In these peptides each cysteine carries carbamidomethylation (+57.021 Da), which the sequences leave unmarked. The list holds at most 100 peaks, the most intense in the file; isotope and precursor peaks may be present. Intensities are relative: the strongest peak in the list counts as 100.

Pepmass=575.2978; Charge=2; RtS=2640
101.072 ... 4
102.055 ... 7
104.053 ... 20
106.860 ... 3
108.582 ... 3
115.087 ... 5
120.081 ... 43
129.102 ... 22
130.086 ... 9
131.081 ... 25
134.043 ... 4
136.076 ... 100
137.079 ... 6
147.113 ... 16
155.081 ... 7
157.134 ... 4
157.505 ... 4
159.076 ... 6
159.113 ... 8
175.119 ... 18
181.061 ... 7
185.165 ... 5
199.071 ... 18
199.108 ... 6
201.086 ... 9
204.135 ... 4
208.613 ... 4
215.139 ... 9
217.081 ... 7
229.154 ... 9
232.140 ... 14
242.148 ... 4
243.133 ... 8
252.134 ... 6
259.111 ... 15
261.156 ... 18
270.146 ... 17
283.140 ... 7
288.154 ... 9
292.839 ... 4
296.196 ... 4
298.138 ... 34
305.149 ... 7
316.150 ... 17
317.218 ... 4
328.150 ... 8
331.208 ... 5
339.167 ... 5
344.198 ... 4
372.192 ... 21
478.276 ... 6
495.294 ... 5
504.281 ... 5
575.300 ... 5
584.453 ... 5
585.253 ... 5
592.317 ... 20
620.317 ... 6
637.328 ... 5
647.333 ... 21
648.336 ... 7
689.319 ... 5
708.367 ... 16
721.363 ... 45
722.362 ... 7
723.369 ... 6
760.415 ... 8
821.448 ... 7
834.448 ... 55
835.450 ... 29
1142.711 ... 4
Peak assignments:
175.12  y1+ +R
232.14  y2+ +G
331.21  y3+ +V
478.28  y4+ +F
592.32  y5+ +N
721.36  y6+ +E
834.45  y7+ +L
217.08  b2+ +[Acetyl]-SS
316.15  b3+ +V
199.07  b2-H2O+
298.14  b3-H2O+
102.06  a1+
288.15  a3+
575.30  prec++
120.08  imm. F
722.36  y6+ 13C
723.37  y6+ 13C2
835.45  y7+ 13C
Suggested sequence: [Acetyl]-SSVLENFVGR [very high, 99%]
Mods: acetylation on the N-terminus
Calculated mass: 1148.5826 Da
Observed mass: 1148.581 Da

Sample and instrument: Biological source: Homo sapiens. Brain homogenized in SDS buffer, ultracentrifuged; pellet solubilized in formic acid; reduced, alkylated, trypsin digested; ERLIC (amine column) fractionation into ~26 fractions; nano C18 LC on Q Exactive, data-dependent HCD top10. Experimental condition: run type: fraction series; material: post-mortem brain tissue; clinical group: dementia; fraction: ERLIC fraction 05. Proteins were proteolysed with trypsin. Fragmentation: HCD.